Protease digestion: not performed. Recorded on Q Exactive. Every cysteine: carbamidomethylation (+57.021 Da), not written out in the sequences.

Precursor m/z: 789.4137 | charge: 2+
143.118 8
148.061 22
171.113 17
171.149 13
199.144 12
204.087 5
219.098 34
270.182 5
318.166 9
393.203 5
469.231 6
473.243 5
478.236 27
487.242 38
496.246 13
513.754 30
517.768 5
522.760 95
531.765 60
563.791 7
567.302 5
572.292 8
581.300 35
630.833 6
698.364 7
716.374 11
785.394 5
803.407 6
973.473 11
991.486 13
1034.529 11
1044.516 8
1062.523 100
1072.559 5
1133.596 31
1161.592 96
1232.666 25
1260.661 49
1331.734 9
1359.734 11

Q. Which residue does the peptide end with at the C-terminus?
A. Glutamate (E).

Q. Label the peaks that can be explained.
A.
m/z 148.06: y1
m/z 219.10: y2
m/z 318.17: y3
m/z 716.37: b6
m/z 803.41: b7
m/z 991.49: b9
m/z 496.25: b9(2+)
m/z 1062.52: b10
m/z 531.77: b10(2+)
m/z 1161.59: b11
m/z 581.30: b11(2+)
m/z 1260.66: b12
m/z 630.83: b12(2+)
m/z 1359.73: b13
m/z 698.36: b6-H2O
m/z 785.39: b7-H2O
m/z 393.20: b7-H2O(2+)
m/z 973.47: b9-H2O
m/z 487.24: b9-H2O(2+)
m/z 1044.52: b10-H2O
m/z 522.76: b10-H2O(2+)
m/z 572.29: b11-H2O(2+)
m/z 1034.53: a10
m/z 1133.60: a11
m/z 1232.67: a12
m/z 1331.73: a13
m/z 143.12: int. AV-CO
m/z 171.11: int. AV
m/z 171.15: int. VV-CO
m/z 199.14: int. VV
m/z 270.18: int. AVV

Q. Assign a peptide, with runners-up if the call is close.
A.
* EGPRYLSSTAVVVAE 99%

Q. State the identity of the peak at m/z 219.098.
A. m/z 219.098 is labelled y2, which refers to the last 2 residues (AE), charge 1+.

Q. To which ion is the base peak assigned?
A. That's b10 at m/z 1062.523, in other words the first 10 residues (EGPRYLSSTA), charge 1+.